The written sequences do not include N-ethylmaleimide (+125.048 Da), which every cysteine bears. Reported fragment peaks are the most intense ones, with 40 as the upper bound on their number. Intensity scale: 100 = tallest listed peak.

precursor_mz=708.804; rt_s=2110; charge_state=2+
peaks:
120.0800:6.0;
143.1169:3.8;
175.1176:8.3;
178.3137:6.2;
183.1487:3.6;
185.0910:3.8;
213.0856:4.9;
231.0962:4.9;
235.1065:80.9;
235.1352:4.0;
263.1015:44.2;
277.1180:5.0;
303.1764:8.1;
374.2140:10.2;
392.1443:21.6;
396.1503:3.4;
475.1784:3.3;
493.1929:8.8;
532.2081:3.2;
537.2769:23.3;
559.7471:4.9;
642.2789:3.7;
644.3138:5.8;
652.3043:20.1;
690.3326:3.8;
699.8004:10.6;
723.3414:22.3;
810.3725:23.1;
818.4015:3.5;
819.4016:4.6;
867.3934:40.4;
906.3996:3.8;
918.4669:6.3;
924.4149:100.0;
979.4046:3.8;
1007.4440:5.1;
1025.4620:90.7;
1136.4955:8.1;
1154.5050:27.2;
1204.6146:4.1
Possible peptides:
1. DFETGGSADYAGAR, probability 99%
Chemical formula: C59H85N17O24 | Matched intensity: 91% | Cleavages seen: 11 of 13 | Order not fixed by the main ion series: D1-F2, G12-A13
Marked peaks:
y10: 924.4149
y11: 1025.4620
a2: 235.1065
b2: 263.1015
y9: 867.3934
y12: 1154.5050
y5: 537.2769
y8: 810.3725
y7: 723.3414
b3: 392.1443
y6: 652.3043
precursor-H2O++: 699.8004
y4: 374.2140
b4: 493.1929
y1: 175.1176
y12-H2O: 1136.4955
y3: 303.1764
F immonium: 120.0800
y11-H2O: 1007.4440
int FE: 277.1180
int ET: 231.0962
int ET-H2O: 213.0856
y10-H2O: 906.3996
y13-H2O++: 642.2789
b4-H2O: 475.1784
b5-H2O: 532.2081

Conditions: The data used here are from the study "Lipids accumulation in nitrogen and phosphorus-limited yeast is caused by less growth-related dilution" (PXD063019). Species in the dataset: Yarrowia lipolytica and Rhodotorula toruloides. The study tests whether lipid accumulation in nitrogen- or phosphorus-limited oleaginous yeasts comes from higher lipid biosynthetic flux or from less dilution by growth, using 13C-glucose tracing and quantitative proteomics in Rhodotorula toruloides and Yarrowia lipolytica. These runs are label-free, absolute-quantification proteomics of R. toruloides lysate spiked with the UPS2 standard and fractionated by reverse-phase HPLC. Sample conditions: strain: IFO0880; material: cells; method: label-free data-dependent acquisition, Orbitrap Fusion Lumos. Digestion of the proteins employed trypsin. Fragmentation mode: HCD.